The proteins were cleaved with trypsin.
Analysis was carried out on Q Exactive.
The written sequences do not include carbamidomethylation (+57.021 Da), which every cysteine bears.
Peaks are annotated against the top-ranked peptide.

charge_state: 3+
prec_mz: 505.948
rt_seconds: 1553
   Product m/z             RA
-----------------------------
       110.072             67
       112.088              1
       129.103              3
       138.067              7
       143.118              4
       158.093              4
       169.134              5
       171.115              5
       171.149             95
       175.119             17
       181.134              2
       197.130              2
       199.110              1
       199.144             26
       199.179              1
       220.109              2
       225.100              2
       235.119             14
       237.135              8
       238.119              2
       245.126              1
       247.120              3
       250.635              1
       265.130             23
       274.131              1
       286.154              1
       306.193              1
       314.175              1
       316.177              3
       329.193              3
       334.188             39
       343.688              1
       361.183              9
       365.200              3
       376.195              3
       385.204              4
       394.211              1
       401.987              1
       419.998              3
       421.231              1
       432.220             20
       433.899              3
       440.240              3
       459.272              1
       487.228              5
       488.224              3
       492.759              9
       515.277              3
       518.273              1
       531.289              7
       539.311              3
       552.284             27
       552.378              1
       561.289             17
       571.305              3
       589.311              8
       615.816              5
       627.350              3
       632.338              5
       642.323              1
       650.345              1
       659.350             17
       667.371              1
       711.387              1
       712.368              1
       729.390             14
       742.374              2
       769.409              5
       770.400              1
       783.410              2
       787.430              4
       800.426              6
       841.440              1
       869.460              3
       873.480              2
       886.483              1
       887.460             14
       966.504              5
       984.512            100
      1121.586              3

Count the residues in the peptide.
15 residues.

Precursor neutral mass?
Evaluating 3 × (m/z − 1.00728) gives 1514.822 Da.

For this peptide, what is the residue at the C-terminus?
R = arginine.

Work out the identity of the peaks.
175.119 y1+, 361.183 y3+, 432.220 y4+, 531.289 y5+, 632.338 y6+, 729.390 y7+, 365.200 y7++, 800.426 y8+, 887.460 y9+, 984.512 y10+, 492.759 y10++, 561.289 y11++, 659.350 y13++, 199.144 b2+, 158.093 y1-NH3+, 286.154 y2-H2O+, 712.368 y7-NH3+, 966.504 y10-H2O+, 552.284 y11-H2O++, 650.345 y13-H2O++, 181.134 b2-H2O+, 171.149 a2+, 143.118 VA-CO internal, 169.134 VP-CO internal, 171.115 VA internal, 197.130 VP internal, 235.119 HP internal, 237.135 VH internal, 334.188 PVH internal, 518.273 PVHPS internal, 589.311 PVHPSA internal, 110.072 Imm-H, 112.088 Imm-R-NH3

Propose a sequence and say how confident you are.
VVPVHPSAPTVAGER [high]

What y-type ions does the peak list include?
y1, y3, y4, y5, y6, y7, y8, y9, y10, y11 and y13.

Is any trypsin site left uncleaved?
Missed cleavages: none.

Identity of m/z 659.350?
The ion y13++ accounts for m/z 659.350: the last 13 residues (PVHPSAPTVAGER), charge 2+.